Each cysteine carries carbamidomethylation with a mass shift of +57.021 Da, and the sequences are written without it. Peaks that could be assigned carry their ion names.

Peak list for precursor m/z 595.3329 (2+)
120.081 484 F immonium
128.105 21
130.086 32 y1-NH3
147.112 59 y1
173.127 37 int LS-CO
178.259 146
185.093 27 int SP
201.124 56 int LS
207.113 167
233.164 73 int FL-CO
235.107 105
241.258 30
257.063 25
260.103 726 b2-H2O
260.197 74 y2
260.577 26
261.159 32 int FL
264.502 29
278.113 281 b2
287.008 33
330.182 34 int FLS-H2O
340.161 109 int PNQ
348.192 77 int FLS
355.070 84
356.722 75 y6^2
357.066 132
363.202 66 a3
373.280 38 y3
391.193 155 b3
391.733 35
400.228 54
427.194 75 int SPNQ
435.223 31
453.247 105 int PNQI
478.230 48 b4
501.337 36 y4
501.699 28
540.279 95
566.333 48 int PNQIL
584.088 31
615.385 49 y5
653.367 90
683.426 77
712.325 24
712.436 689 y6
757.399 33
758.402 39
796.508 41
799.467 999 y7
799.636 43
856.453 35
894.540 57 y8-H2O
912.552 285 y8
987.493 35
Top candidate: [Carbamyl]-SFLSPNQILK, 90%
Molecular formula: C54H88N14O16
Error: +0.8 ppm
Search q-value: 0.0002
From protein: ATP synthase peripheral stalk subunit OSCP, mitochondrial (Atp5po, Q9DB20)
Position in protein: 163-172
Species: Mus musculus

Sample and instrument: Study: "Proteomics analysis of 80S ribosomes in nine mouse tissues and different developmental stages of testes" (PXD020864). The biological source of the sample is Mus musculus. Sample details: material: kidney; time: adult; extract: 80S ribosome (monosome) proteins. The enzyme used for digestion was trypsin. The spectra come from Orbitrap Fusion Lumos, and fragmentation was by HCD.